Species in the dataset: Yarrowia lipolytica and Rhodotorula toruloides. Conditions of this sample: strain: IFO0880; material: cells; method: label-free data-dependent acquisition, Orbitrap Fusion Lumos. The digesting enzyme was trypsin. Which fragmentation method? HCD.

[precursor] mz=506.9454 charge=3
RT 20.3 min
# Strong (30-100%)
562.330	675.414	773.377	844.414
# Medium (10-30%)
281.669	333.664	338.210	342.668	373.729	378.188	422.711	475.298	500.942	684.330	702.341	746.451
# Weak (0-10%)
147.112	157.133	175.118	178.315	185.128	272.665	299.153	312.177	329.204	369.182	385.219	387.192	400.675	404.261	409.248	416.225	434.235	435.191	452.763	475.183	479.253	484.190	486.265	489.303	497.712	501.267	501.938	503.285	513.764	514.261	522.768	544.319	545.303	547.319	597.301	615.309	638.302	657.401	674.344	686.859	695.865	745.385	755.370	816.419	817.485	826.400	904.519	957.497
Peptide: RVEETSAALSATRK (99%)
PTMs: none; Formula: C62H111N21O23; Calculated mass: 1517.8162 Da; Mass error: -1.2 ppm; Matched intensity: 90%; Bond coverage: 10 of 13; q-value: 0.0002; Observed mass: 1517.814 Da
Explained peaks: 147.112 y(1); 157.133 AL-CO internal; 185.128 AL internal; 272.665 y(5)-H2O²⁺; 281.669 y(5)²⁺; 299.153 b(5)-H2O²⁺; 329.204 y(6)-H2O²⁺; 338.210 y(6)²⁺; 342.668 b(6)-H2O²⁺; 373.729 y(7)²⁺; 378.188 b(7)-H2O²⁺; 385.219 b(3); 387.192 b(7)²⁺; 404.261 y(3); 409.248 y(8)²⁺; 416.225 SATR internal; 422.711 b(8)²⁺; 452.763 y(9)²⁺; 475.298 y(4); 479.253 b(9)²⁺; 486.265 a(4); 500.942 precursor-H2O³⁺; 501.267 precursor-NH3³⁺; 503.285 y(10)²⁺; 513.764 b(10)-H2O²⁺; 514.261 b(4); 522.768 b(10)²⁺; 544.319 y(5)-H2O; 545.303 y(5)-NH3; 562.330 y(5); 597.301 b(5)-H2O; 615.309 b(5); 657.401 y(6)-H2O; 674.344 a(6); 675.414 y(6); 684.330 b(6)-H2O; 686.859 b(13)²⁺; 702.341 b(6); 745.385 a(7); 746.451 y(7); 755.370 b(7)-H2O; 773.377 b(7); 816.419 a(8); 817.485 y(8); 826.400 b(8)-H2O; 844.414 b(8); 904.519 y(9); 957.497 b(9)